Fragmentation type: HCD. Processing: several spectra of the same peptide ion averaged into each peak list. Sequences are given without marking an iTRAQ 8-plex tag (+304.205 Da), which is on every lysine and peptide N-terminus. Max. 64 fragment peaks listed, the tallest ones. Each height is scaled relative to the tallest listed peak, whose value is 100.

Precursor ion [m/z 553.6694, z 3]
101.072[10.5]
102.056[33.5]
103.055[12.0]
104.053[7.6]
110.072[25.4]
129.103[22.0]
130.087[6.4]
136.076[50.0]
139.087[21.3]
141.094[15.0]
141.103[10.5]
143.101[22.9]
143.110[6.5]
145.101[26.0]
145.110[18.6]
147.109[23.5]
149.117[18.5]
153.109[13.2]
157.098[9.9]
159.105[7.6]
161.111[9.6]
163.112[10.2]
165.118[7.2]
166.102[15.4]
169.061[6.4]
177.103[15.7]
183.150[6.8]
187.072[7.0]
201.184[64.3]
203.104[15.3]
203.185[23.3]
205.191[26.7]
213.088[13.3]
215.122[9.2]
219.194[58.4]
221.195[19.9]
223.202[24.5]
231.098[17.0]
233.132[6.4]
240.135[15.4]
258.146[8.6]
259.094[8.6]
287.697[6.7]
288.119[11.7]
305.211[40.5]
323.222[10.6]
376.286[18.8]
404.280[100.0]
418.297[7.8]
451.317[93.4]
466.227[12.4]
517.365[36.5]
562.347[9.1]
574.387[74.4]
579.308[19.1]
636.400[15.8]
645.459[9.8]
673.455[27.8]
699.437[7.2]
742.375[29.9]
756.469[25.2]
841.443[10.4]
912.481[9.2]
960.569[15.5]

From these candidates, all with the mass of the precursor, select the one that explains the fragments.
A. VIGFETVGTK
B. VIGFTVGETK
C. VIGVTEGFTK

Pick C, VIGVTEGFTK.

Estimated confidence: firm
Identified fragments:
m/z 404.280: b1
m/z 451.317: y1
m/z 574.387: b3
m/z 305.211: intact tag
m/z 517.365: b2
m/z 102.056: Imm-E
m/z 673.455: b4
m/z 376.286: a1
m/z 960.569: b7
m/z 240.135: internal GVT-18
m/z 288.119: internal TEG
m/z 645.459: a4
m/z 258.146: internal GVT
m/z 699.437: y3